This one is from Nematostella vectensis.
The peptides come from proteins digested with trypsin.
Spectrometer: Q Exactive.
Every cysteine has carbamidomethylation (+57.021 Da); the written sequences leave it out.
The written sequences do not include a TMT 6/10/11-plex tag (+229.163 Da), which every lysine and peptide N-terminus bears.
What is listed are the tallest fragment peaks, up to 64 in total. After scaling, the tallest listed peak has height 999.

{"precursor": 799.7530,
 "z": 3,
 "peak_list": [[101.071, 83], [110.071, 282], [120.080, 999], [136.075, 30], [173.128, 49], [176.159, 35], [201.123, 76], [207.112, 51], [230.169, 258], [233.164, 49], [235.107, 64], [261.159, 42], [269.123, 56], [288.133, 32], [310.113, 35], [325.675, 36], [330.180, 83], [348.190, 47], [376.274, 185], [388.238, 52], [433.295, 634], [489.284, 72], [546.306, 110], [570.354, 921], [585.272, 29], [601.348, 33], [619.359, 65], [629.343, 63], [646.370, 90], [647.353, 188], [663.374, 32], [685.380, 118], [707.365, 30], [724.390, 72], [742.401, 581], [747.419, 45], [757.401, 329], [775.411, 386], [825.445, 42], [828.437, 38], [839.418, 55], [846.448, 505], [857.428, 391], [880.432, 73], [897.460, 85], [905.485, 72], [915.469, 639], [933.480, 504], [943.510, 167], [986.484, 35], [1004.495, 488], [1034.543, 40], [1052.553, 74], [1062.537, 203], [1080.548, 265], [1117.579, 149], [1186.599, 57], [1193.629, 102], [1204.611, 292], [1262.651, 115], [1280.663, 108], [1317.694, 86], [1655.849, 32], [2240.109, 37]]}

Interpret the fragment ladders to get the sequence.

The precursor ion (m/z 799.7530, charge 3+) has a neutral mass of 2396.237 Da.

From a start of water plus a proton (19.018), the y ions read from the C-terminal end:
y1 376.274: +357.256 = K(+229.16)
y2 433.295: +57.021 = G
y3 570.354: +137.059 = H
y4 685.380: +115.026 = D
y5 742.401: +57.021 = G
y6 857.428: +115.027 = D
y7 1004.495: +147.067 = F
y8 1117.579: +113.084 = L/I
y9 1204.611: +87.032 = S
y10 1317.694: +113.083 = L/I
Remainder from the last y ion to MH+: 1079.55 = a gap of unknown composition

The b series is read from the N-terminus and starts from a proton (1.007):
b2 388.238: +387.231 = maybe A + S, or G + T, after taking off the terminal +229.16; order not shown
b3 489.284: +101.046 = T
b4 546.306: +57.022 = G
b5 647.353: +101.047 = T
b6 775.411: +128.058 = Q
b7 846.448: +71.037 = A
b8 933.480: +87.032 = S
b9 1080.548: +147.068 = F
b10 1193.629: +113.081 = L/I
b11 1280.663: +87.034 = S
b? 1655.849: +375.186 = a gap of unknown composition

The steps fix [387.231 Da]TGTQASFLSLFDGDHGK, where a mass stands for residues that they leave open. Read L as L or I.

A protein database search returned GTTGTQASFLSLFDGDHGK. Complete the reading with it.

387.231: [TMT6plex]-GT, 387.232 by calculation
Calculated mass 2396.238 Da; observed 2396.237 Da.

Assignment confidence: very strong
Peak identities: [(101.071, "imm Q"), (110.071, "imm H"), (120.080, "imm F"), (173.128, "internal LS-CO"), (201.123, "internal LS"), (207.112, "internal SF-CO"), (230.169, "intact tag"), (233.164, "internal FL-CO"), (235.107, "internal SF"), (261.159, "internal FL"), (310.113, "internal GDH"), (330.180, "internal SFL-H2O"), (348.190, "internal SFL"), (376.274, "y1"), (388.238, "b2"), (433.295, "y2"), (489.284, "b3"), (546.306, "b4"), (570.354, "y3"), (619.359, "a5"), (629.343, "b5-H2O"), (647.353, "b5"), (685.380, "y4"), (724.390, "y5-H2O"), (742.401, "y5"), (747.419, "a6"), (757.401, "b6-H2O"), (775.411, "b6"), (828.437, "b7-H2O"), (839.418, "y6-H2O"), (846.448, "b7"), (857.428, "y6"), (905.485, "a8"), (915.469, "b8-H2O"), (933.480, "b8"), (986.484, "y7-H2O"), (1004.495, "y7"), (1052.553, "a9"), (1062.537, "b9-H2O"), (1080.548, "b9"), (1117.579, "y8"), (1186.599, "y9-H2O"), (1193.629, "b10"), (1204.611, "y9"), (1262.651, "b11-H2O"), (1280.663, "b11"), (1317.694, "y10"), (1655.849, "b14")]